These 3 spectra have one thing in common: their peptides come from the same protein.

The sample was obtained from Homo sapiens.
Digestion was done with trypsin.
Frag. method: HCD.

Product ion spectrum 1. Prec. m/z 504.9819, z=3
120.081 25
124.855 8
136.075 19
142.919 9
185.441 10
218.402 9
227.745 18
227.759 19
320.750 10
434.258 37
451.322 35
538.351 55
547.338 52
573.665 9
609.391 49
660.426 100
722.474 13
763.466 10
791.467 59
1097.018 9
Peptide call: [TMTpro]-EILMIASK[TMTpro]
Conf.: confident, 99%
Other candidates: none in contention
Labelled peaks: 451.322 y1 | 538.351 y2 | 609.391 y3 | 722.474 y4 | 434.258 b1 | 547.338 b2 | 660.426 b3 | 791.467 b4

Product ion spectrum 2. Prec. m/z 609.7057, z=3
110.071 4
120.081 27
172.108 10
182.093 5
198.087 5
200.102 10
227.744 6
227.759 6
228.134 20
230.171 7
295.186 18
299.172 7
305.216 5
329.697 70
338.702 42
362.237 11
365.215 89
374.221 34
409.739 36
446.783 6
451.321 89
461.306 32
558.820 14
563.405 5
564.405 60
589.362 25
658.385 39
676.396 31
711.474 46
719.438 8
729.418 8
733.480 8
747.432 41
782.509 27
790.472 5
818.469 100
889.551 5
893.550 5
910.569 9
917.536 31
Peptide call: [TMTpro]-GVQSAAVQAFLK[TMTpro]
Conf.: confident, 99%
Other candidates: none in contention
Labelled peaks: 451.321 y1 | 564.405 y2 | 711.474 y3 | 782.509 y4 | 910.569 y5 | 362.237 b1 | 461.306 b2 | 589.362 b3 | 676.396 b4 | 747.432 b5 | 818.469 b6 | 917.536 b7 | 893.550 y5-NH3 | 658.385 b4-H2O | 729.418 b5-H2O | 719.438 a5 | 790.472 a6 | 172.108 internal-QA-CO | 200.102 internal-QA | 228.134 internal-VQ | 299.172 internal-AVQ | 120.081 immonium F | 305.216 intact tag

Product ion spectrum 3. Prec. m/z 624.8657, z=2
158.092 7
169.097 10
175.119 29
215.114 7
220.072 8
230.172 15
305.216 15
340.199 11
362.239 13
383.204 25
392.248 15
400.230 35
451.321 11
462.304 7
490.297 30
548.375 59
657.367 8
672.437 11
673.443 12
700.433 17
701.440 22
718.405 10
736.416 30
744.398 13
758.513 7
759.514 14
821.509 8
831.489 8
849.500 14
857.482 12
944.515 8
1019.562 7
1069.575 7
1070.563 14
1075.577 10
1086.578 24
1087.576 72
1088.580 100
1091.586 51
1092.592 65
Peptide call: [TMTpro]-SISGSIPAGR
Conf.: confident, 99%
Other candidates: none in contention
Labelled peaks: 175.119 y1 | 400.230 y4 | 657.367 y7 | 744.398 y8 | 857.482 y9 | 392.248 b1 | 736.416 b5 | 849.500 b6 | 158.092 y1-NH3 | 215.114 y2-NH3 | 383.204 y4-NH3 | 718.405 b5-H2O | 831.489 b6-H2O | 821.509 a6 | 305.216 intact tag

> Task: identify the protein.
Protein SPT2 homolog (SPTY2D1, Q68D10).

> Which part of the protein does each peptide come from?
EILMIASK (5-12), GVQSAAVQAFLK (38-49), SISGSIPAGR (495-504).

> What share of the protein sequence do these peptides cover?
The peptides cover 30 of the 685 residues, i.e. 4%.